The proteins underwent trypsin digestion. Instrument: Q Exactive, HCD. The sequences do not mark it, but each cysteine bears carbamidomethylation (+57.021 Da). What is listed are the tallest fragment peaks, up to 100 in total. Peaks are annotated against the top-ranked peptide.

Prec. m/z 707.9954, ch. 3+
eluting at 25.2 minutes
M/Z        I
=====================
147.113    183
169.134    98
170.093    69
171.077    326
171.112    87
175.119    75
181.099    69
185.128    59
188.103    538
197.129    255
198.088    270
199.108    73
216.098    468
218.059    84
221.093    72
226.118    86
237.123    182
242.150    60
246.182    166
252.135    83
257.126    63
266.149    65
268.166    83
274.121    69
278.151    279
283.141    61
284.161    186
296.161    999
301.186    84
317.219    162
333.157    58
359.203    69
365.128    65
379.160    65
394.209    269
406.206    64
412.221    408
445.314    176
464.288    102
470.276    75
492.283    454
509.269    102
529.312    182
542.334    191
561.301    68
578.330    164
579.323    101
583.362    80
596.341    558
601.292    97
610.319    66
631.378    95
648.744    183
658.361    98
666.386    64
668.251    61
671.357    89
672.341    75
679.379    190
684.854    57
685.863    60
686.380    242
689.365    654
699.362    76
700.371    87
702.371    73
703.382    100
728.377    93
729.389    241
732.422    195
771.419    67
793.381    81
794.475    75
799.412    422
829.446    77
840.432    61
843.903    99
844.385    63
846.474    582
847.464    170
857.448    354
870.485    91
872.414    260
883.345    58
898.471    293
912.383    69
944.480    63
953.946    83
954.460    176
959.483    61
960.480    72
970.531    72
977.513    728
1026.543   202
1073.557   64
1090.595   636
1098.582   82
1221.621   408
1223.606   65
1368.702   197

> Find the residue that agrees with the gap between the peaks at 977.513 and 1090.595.
Gap of 113.082 observed, consistent with residue mass 113.084 for leucine or isoleucine (L/I).

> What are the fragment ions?
y1+ +K 147.113
y2+ +V 246.182
y3+ +A 317.219
y4+ +K 445.314
y6+ +GE 631.378
y7+ +T 732.422
y8+ +N 846.474
y9+ +M 977.513
y10+ +L 1090.595
y11+ +M 1221.621
y12+ +F 1368.702
y12++ 684.854
y14++ +GC 793.381
y15++ +T 843.903
y16++ +G 872.414
y17++ +Y 953.946
b2+ +NT 216.098
b3+ +Y 379.160
y8-NH3+ 829.446
y9-NH3+ 960.480
y10-NH3+ 1073.557
b2-H2O+ 198.088
b8-H2O+ 883.345
a2+ 188.103
int. GCF 365.128

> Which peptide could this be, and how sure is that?
* NTYGTGCFMLMNTGEKAVK - 0.99

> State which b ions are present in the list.
b2 and b3.

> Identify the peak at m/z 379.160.
m/z 379.160: b3+, the first 3 residues (NTY), charge 1+.

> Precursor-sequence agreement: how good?
By calculation the m/z is 707.9970, which means an error of -2.3 ppm.

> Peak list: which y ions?
y1, y2, y3, y4, y6, y7, y8, y9, y10, y11, y12, y14, y15, y16 and y17.